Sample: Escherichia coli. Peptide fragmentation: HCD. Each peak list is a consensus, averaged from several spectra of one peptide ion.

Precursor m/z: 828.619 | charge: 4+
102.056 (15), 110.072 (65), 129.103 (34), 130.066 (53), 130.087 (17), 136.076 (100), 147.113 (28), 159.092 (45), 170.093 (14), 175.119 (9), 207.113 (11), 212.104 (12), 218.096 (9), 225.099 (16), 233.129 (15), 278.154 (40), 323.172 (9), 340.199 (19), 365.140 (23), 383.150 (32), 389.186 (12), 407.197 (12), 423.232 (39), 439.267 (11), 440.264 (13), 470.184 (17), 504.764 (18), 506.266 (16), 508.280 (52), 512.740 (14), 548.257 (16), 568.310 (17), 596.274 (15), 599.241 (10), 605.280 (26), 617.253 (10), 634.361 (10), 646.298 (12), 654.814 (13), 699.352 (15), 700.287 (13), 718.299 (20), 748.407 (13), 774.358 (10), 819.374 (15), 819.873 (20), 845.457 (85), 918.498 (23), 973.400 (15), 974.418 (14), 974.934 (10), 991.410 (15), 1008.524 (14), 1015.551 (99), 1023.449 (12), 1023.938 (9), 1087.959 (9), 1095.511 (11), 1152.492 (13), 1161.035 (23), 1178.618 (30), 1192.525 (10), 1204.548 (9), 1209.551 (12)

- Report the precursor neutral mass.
  3310.447 Da = 4 × (m/z − 1.00728).

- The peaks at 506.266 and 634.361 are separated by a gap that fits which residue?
  The gap equals 128.095 and corresponds to lysine (K), which has a residue mass of 128.095.

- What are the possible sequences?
  NMHSFTWSPYLNHEWDEEYPNKVEMK 99%

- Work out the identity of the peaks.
  102.056 → immonium E
110.072 → immonium H
129.103 → y1-18
130.087 → y1-17
136.076 → immonium Y
147.113 → y1
159.092 → immonium W
212.104 → internal-PN
218.096 → a2
225.099 → internal-HS
278.154 → y2
340.199 → internal-PNK
365.140 → b3-18
383.150 → b3
389.186 → y3-18
407.197 → y3
423.232 → y7^2
439.267 → internal-PNKV
470.184 → b4
504.764 → y8^2
506.266 → y4
568.310 → internal-PNKVE
599.241 → b5-18
617.253 → b5
634.361 → y5
699.352 → internal-PNKVEM
700.287 → b6-18
718.299 → b6
748.407 → y6
774.358 → y18^3
845.457 → y7
973.400 → b8-18
974.418 → b8-18 iso1
991.410 → b8
1008.524 → y8
1087.959 → b17^2
1161.035 → y18^2
1204.548 → y19^2

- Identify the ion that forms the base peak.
  Identity of m/z 136.076: immonium Y - the immonium ion of tyrosine.

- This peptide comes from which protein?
  2-oxoglutarate dehydrogenase E1 component (sucA, P0AFG3), residues 527 to 552.

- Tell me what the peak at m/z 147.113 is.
  The ion y1 accounts for m/z 147.113: the last residue (K), charge 1+.